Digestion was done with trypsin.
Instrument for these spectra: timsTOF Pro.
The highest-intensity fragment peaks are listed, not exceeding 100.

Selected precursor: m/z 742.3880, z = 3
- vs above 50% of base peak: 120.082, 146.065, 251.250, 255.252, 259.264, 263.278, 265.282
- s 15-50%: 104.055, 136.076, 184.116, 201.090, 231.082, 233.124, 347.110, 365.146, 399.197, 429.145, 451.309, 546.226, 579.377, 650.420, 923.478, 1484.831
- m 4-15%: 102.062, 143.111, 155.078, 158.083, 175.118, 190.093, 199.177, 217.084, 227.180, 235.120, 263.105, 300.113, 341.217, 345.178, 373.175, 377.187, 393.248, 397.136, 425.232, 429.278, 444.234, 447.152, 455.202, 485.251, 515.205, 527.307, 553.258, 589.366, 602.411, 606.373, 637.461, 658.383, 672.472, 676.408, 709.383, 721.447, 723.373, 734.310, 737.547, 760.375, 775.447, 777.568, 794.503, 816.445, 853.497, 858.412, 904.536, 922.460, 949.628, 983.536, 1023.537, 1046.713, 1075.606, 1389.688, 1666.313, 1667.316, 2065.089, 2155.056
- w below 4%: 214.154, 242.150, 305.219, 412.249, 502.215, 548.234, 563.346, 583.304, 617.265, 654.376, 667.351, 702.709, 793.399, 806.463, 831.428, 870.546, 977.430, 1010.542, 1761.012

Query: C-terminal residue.
Lysine (K).

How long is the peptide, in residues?
18 residues.

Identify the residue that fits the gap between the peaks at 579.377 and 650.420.
The step is 71.043; alanine (A) has residue mass 71.037 and matches it.

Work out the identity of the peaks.
579.38: y_2; 650.42: y_3; 721.45: y_4; 983.54: y_6; 231.08: b_2; 447.15: b_4; 546.23: b_5; 617.27: b_6; 858.41: b_8; 1761.01: y_14-H2O; 429.15: b_4-H2O; 146.07: a_1; 373.18: internal-GSEV; 104.06: immonium M; 120.08: immonium F; 305.22: whole tag

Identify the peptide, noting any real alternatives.
[Acetyl]-MGSEVAQLLEAADFAAQK[TMTpro]
How sure: high

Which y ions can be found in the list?
y2, y3, y4 and y6.

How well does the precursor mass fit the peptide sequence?
We calculate m/z 742.3863, so the error is +2.3 ppm.

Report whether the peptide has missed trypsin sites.
Missed cleavages: none.

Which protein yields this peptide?
Guanosine-3',5'-bis(diphosphate) 3'-pyrophosphohydrolase MESH1 (Hddc3, G3IG19), residues 1 to 18.